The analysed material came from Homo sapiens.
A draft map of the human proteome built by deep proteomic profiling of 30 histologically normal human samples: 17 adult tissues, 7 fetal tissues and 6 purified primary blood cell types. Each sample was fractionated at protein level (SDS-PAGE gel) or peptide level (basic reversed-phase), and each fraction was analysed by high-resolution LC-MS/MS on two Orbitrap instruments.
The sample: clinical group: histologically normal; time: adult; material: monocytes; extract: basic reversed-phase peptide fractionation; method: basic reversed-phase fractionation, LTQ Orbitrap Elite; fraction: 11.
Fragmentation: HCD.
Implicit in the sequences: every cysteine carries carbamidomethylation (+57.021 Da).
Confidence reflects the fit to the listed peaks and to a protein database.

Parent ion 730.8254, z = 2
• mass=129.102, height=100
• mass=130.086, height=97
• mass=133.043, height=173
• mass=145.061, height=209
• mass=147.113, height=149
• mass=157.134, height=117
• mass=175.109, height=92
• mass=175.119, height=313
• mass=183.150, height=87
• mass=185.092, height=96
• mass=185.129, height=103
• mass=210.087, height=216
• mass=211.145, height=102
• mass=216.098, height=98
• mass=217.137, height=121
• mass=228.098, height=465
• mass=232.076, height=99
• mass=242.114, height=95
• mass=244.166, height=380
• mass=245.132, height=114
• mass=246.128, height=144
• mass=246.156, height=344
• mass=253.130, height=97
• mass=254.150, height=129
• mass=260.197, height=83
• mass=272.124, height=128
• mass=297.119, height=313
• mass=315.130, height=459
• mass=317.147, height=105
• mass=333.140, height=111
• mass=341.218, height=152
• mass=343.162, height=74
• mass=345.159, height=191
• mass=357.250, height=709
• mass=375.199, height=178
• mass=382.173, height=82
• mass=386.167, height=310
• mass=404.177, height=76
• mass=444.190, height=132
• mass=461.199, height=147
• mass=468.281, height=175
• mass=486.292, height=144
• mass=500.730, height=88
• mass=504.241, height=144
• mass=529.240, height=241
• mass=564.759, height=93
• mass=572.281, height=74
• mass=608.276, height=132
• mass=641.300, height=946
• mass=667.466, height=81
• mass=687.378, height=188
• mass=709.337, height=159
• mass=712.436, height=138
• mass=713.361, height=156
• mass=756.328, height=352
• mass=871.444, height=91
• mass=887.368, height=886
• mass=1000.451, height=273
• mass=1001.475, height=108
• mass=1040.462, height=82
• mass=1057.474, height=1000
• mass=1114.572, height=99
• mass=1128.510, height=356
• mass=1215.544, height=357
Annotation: 175.119 -> y1; 246.156 -> y2; 375.199 -> y3; 504.241 -> y4; 641.300 -> y5; 756.328 -> y6; 887.368 -> y7; 444.190 -> y7^2; 1000.451 -> y8; 500.730 -> y8^2; 1057.474 -> y9; 529.240 -> y9^2; 1128.510 -> y10; 564.759 -> y10^2; 1215.544 -> y11; 608.276 -> y11^2; 145.061 -> b1; 333.140 -> b3; 404.177 -> b4; 461.199 -> b5; 228.098 -> b2-H2O; 315.130 -> b3-H2O; 386.167 -> b4-H2O; 216.098 -> SAG internal; 217.137 -> IM-CO internal; 245.132 -> IM internal; 317.147 -> TSAG internal
What it could be:
  (carb)-TTSAGIMDHEEAR: 99%
Error: +0.1 ppm
Protein match: Small ribosomal subunit protein uS8 (RPS15A, P62244)
Protein's organism: Homo sapiens
Stretches of unproven order: none